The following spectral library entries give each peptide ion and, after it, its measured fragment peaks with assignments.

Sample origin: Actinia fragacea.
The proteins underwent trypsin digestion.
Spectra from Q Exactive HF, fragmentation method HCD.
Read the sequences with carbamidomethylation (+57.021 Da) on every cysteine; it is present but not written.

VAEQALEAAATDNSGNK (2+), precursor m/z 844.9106
101.072 18 imm(Q)
110.072 19
129.103 20 y1-H2O
136.076 13
143.118 12 a2
147.077 12
147.113 18 y1
171.113 37 b2
175.119 18
200.104 12 int. QA
201.088 20 int. AE
201.124 8
240.099 18 int. EQ-H2O
244.166 9
246.182 8
258.109 21 int. EQ
258.146 10
268.166 10
300.156 20 b3
303.792 18
311.135 20 int. AEQ-H2O
313.187 9 int. QAL
314.172 13 int. ALE
317.183 13
329.146 44 int. AEQ
345.142 9
400.182 34 int. AEQA
405.208 14 y4
422.250 11
424.220 13
428.215 22 b4
481.239 10 b5-H2O
482.224 9 b5-NH3
496.242 9
499.250 31 b5
500.306 13
513.267 16
519.252 33 y5
538.215 8
567.313 10
600.314 9
613.301 9
627.202 10
634.280 21 y6
642.307 14
713.341 9
718.304 8 y7-NH3
725.384 18
727.279 9
735.324 49 y7
741.371 9 b7
800.416 9
806.366 63 y8
812.415 9 b8
823.908 10
826.342 12
827.367 8
877.401 88 y9
948.438 95 y10
1059.461 14 y11-H2O
1077.481 100 y11
1190.561 54 y12
1261.601 46 y13
1389.657 9 y14
Reliability: 99%

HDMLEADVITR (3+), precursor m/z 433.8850
102.056 32 imm(E)
110.072 34 imm(H)
116.071 40
120.081 100
129.103 11
130.050 6
130.087 8
136.076 4
141.066 4
143.118 58
147.113 14
155.082 9
158.093 6 y1-NH3
159.077 4 int. AD-CO
171.113 53
175.119 36 y1
183.077 7
185.165 7
187.072 12 int. AD
187.108 17 int. DV-CO
187.144 4 int. IT-CO
197.129 7 int. IT-H2O
199.181 4
210.445 4
215.103 5 int. DV
215.139 7 int. IT
217.134 5
228.135 6
245.129 4
253.093 44 b2
259.140 16 y2-NH3
263.139 80
268.166 4
273.160 9
276.167 47 y2
294.182 6
296.135 6
318.182 11
366.123 28 b3-H2O
372.223 4 y3-NH3
384.134 49 b3
389.251 100 y3
391.234 16
424.719 11
458.203 9
469.222 12 a4
488.319 54 y4
497.218 48 b4
510.249 14
538.304 5
598.266 4 a5
603.346 44 y5
608.249 4 b5-H2O
612.380 4
626.260 44 b5
641.289 4
674.384 25 y6
681.284 4
697.297 10 b6
698.311 70
785.412 4 y7-H2O
794.313 6 b7-H2O
803.425 4 y7
812.324 30 b7
Reliability: 99%